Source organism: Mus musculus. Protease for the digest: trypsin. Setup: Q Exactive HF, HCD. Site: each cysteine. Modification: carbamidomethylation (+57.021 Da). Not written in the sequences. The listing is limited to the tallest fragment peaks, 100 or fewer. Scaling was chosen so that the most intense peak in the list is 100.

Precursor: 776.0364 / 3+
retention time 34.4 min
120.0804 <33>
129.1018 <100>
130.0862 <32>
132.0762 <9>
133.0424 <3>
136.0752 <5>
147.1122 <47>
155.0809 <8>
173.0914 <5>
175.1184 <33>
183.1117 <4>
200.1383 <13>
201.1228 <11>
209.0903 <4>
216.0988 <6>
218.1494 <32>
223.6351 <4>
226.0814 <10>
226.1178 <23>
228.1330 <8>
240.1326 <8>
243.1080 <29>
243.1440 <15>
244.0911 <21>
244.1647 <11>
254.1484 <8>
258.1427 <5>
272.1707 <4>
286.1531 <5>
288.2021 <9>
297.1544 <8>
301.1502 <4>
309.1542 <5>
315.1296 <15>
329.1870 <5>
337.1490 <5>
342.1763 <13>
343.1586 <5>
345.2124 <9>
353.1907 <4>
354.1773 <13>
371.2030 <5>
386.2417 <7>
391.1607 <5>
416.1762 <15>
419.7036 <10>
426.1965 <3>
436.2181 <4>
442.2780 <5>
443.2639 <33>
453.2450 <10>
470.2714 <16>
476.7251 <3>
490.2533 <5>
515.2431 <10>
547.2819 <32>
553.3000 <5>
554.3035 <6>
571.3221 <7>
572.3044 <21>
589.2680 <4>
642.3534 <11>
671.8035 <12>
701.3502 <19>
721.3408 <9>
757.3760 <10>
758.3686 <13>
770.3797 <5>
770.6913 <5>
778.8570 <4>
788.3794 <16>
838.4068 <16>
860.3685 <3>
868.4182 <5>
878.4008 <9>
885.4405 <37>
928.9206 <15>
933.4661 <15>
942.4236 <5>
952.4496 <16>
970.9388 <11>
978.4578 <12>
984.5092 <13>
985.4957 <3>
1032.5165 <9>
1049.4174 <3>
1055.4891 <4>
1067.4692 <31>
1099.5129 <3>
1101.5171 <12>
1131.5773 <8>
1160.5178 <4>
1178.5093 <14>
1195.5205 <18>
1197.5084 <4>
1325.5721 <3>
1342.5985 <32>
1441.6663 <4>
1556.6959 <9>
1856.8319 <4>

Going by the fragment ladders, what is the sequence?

For precursor m/z 776.0364 and charge 3+: neutral mass 2325.087 Da.

y ions, from the C-terminus, starting at water plus a proton (19.018):
y1 147.1122: +128.0944 = K
y2 218.1494: +71.0372 = A
y4 386.2417: +168.0923 = a gap that fits A + P (order open)
y5 443.2639: +57.0222 = G
y6 572.3044: +129.0405 = E
y7 701.3502: +129.0458 = E
y8 838.4068: +137.0566 = H
y9 952.4496: +114.0428 = N
y10 1067.4692: +115.0196 = D
y11 1195.5205: +128.0513 = Q
y12 1342.5985: +147.0780 = F
y13 1441.6663: +99.0678 = V
y14 1556.6959: +115.0296 = D
y 1856.8319: +300.1360 = a gap that fits H + Y, or N + W (order open)
Delta (MH+ - last y): 469.26 = a gap that this step does not resolve

In the b series, reading runs from the N-terminus and begins at a proton (1.007):
b2 243.1440: +242.1367 = a gap that fits E + L/I, or K + N (order open)
b3 371.2030: +128.0590 = Q
b4 470.2714: +99.0684 = V
b5 571.3221: +101.0507 = T
b6 642.3534: +71.0313 = A
b8 885.4405: +243.0871 = a gap that fits D + Q, or E + N, or G + W (order open)
b9 984.5092: +99.0687 = V
b10 1131.5773: +147.0681 = F

Across the two ladders, b 642.3534 to the complement of y 1556.6959: 128.05 = Q

Combined: <gap 242.1367>QVTAQDVFQDNHEEG<gap 168.0923>AK. These steps give only the mass of each gap.

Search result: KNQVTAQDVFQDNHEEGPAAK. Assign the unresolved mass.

KN weighs 242.138, for the gap of 242.1367.
PA weighs 168.090, for the gap of 168.0923.
Whole peptide: calculated 2325.099 Da, measured 2325.087.

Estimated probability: 0.99
Peak identities:
y1-H2O+: 129.1018
y1+: 147.1122
b8+: 885.4405
y5+: 443.2639
imm F: 120.0804
y12+: 1342.5985
y2+: 218.1494
y1-NH3+: 130.0862
y10+: 1067.4692
NQ internal: 243.1080
b2-NH3+: 226.1178
y6+: 572.3044
QD internal: 244.0911
y7+: 701.3502
y11+: 1195.5205
y9+: 952.4496
b4+: 470.2714
y8+: 838.4068
b2+: 243.1440
y17++: 928.9206
AQD internal: 315.1296
TAQD internal: 416.1762
y11-NH3+: 1178.5093
y7-H2O++: 342.1763
b3-NH3+: 354.1773
b9+: 984.5092
y2-H2O+: 200.1383
y18++: 978.4578
y12++: 671.8035
y2-NH3+: 201.1228
b17++: 970.9388
b6+: 642.3534
b4-NH3+: 453.2450
y8++: 419.7036
y13++: 721.3408
y14+: 1556.6959
y16++: 878.4008
PAA internal: 240.1326
QV internal: 228.1330
GP internal: 155.0809
b10+: 1131.5773
GPAA internal: 297.1544
y4+: 386.2417
b5+: 571.3221
QD-CO internal: 216.0988
TA internal: 173.0914
a4+: 442.2780
QDV internal: 343.1586
b5-H2O+: 553.3000
b8-NH3+: 868.4182
b16++: 942.4236
b3+: 371.2030
FQD internal: 391.1607
y14++: 778.8570
b3-H2O+: 353.1907
y13+: 1441.6663
y17+: 1856.8319
y11-H2O++: 589.2680
TAQ internal: 301.1502
y9++: 476.7251
y12-NH3+: 1325.5721
y20++: 1099.5129